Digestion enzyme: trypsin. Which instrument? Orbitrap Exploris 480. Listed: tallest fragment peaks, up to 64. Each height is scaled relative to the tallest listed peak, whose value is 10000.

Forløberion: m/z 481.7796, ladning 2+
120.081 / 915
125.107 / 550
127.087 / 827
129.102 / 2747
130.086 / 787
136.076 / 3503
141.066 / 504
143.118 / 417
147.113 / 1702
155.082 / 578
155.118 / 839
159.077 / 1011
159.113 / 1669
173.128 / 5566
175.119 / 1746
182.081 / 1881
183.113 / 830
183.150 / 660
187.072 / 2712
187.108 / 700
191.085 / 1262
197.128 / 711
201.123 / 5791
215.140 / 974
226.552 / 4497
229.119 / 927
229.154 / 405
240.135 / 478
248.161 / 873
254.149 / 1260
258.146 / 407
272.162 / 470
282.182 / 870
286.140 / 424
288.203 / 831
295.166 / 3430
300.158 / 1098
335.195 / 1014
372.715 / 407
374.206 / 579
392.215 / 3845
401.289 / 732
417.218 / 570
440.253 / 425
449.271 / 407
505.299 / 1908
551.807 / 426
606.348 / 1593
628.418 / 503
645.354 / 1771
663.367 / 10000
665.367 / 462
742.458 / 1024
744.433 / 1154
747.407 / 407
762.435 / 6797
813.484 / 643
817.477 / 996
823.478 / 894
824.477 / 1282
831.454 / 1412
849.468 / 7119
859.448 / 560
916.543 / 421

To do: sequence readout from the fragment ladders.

The precursor at m/z 481.7796, charge 2+, has a neutral mass of 961.545 Da.

In the y series, reading runs from the C-terminus and begins at water plus a proton (19.018):
y1 147.113: +128.095 = K
y2 248.161: +101.048 = T
y3 335.195: +87.034 = S
y4 392.215: +57.020 = G
y5 505.299: +113.084 = L/I
y6 606.348: +101.049 = T
y7 663.367: +57.019 = G
y8 762.435: +99.068 = V
y9 849.468: +87.033 = S
Delta (MH+ - last y): 113.08 = L/I

LSVGTIGSTK matches; calculated mass 961.544 Da. The masses do not tell L from I, so that choice is not read from the ladders.

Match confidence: confident
Assigned peaks: 147.113 = y1 | 248.161 = y2 | 335.195 = y3 | 392.215 = y4 | 505.299 = y5 | 606.348 = y6 | 663.367 = y7 | 762.435 = y8 | 849.468 = y9 | 201.123 = b2 | 129.102 = y1-H2O | 130.086 = y1-NH3 | 374.206 = y4-H2O | 295.166 = y6-NH3++ | 645.354 = y7-H2O | 744.433 = y8-H2O | 372.715 = y8-H2O++ | 831.454 = y9-H2O | 183.113 = b2-H2O | 282.182 = b3-H2O | 440.253 = b5-H2O | 173.128 = a2 | 141.066 = int GT-H2O | 159.077 = int GT | 159.113 = int SV-CO | 187.108 = int SV | 197.128 = int TI-H2O | 215.140 = int TI | 240.135 = int VGT-H2O | 254.149 = int GTI-H2O | 258.146 = int VGT | 272.162 = int GTI